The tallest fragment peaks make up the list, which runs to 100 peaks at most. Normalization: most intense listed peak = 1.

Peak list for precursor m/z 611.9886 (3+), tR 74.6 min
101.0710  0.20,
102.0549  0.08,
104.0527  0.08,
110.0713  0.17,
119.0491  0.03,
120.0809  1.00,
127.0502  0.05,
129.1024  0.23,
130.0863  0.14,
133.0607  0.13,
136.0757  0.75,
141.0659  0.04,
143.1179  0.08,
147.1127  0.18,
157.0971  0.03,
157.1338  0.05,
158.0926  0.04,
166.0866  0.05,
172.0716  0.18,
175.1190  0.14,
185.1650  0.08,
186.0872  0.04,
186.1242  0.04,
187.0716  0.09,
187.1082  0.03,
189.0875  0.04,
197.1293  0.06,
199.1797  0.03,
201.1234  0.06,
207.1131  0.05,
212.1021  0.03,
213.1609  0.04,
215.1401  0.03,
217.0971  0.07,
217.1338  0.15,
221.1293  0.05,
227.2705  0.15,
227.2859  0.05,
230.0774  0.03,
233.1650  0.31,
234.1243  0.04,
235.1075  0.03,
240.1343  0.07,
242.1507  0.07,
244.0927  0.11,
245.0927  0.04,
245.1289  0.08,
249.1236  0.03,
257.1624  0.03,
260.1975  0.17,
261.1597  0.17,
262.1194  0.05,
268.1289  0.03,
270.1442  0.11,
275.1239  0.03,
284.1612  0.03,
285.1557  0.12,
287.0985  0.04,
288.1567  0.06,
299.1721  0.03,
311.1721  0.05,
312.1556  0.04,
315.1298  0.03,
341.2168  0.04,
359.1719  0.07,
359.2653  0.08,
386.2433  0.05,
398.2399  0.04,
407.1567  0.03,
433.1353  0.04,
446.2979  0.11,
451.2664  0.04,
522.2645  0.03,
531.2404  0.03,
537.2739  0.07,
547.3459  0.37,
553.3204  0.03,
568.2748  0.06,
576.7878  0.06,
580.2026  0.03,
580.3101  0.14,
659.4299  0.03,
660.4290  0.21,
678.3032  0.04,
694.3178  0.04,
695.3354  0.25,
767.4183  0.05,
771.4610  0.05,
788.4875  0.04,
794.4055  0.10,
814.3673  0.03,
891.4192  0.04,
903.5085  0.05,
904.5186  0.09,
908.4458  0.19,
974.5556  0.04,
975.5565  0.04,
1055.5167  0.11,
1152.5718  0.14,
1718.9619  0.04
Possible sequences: {"GNLLQGVPFNVDEYLR": "99%"}
Mass error: +1.0 ppm
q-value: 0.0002
Termini: one end was not made by the enzyme
Residues the ladder does not order: G1-N2, Q5-V7, Y14-L15
Identified fragments: {"101.0710": "imm Q", "102.0549": "imm E", "120.0809": "imm F", "136.0757": "imm Y", "158.0926": "y1-NH3", "172.0716": "b2", "175.1190": "y1", "257.1624": "a3", "268.1289": "b3-NH3", "285.1557": "b3", "299.1721": "int(LQG)", "341.2168": "int(NLL)", "359.1719": "int(PFN)", "398.2399": "b4", "451.2664": "y3", "568.2748": "y9-NH3^2", "576.7878": "y9^2", "580.3101": "y4", "678.3032": "y5-NH3", "695.3354": "y5", "794.4055": "y6", "891.4192": "y7-NH3", "908.4458": "y7", "1055.5167": "y8", "1152.5718": "y9"}

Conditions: The protein sample was treated with trypsin for digestion. Peptide fragmentation: HCD.